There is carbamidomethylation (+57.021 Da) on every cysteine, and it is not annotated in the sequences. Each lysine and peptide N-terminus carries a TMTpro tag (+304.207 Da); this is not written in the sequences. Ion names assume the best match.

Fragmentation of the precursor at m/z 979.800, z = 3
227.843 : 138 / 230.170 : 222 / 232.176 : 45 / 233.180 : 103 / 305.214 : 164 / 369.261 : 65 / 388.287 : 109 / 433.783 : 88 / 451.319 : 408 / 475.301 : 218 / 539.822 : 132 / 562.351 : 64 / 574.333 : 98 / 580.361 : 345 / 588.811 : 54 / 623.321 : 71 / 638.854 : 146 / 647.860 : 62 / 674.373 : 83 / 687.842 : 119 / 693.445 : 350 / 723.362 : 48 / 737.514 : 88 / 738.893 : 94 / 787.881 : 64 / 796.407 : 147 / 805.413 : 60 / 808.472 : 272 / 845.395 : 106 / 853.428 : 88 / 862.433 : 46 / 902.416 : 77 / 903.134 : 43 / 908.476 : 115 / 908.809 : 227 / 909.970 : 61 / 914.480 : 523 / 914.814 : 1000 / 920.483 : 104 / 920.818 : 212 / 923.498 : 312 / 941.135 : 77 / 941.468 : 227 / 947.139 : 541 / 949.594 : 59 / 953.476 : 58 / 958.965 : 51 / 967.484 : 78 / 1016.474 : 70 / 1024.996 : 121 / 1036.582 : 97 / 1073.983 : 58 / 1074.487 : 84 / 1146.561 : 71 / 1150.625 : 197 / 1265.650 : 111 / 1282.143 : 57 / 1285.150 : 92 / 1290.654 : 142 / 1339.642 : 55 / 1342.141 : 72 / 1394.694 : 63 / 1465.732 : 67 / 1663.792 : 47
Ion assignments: 451.319 y1, 580.361 y2, 693.445 y3, 808.472 y4, 923.498 y5, 1036.582 y6, 1150.625 y7, 1265.650 y8, 1394.694 y9, 1465.732 y10, 737.514 b1, 369.261 b1^2+, 433.783 b2^2+, 588.811 b4^2+, 562.351 y2-18, 1663.792 y12-98, 949.594 b3-98, 475.301 b3-98^2+, 539.822 b4-98^2+, 623.321 b5-98^2+, 687.842 b6-98^2+, 723.362 b7-98^2+, 787.881 b8-98^2+, 845.395 b9-98^2+, 902.416 b10-98^2+, 958.965 b11-98^2+, 1016.474 b12-98^2+, 1073.983 b13-98^2+, 947.139 precursor-98^3+, 305.214 cleaved tag, 1074.487 b13-98^2+ isotope
Top hit: KET[Phospho]ES[Phospho]EAEDNLDDLEK, 99%
Modifications: phosphorylation on T3 and phosphorylation on S5; Elemental formula: C99[13C]21H198N22[15N]6O51P2; Share of listed intensity explained: 48%; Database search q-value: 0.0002; Source protein: Serine/arginine repetitive matrix protein 1 (SRRM1, Q8IYB3); Position in protein: 870-885; Measured neutral mass: 2936.378 Da; Stretches of unproven order: T3-E4, S5-E6

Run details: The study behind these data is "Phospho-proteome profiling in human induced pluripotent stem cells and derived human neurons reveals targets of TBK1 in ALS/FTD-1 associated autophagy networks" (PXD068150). Source species: Homo sapiens. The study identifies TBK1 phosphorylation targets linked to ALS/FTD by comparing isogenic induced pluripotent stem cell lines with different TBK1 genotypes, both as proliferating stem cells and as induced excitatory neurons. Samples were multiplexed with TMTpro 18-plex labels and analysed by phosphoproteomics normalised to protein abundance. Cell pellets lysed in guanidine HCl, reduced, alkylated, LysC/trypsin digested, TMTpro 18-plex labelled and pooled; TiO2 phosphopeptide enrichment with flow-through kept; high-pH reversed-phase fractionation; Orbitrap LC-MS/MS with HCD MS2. Recorded for this sample: method: TMTpro 18-plex, Orbitrap HCD MS2. Enzymatic digestion was performed using trypsin. The experiment used HCD for fragmentation.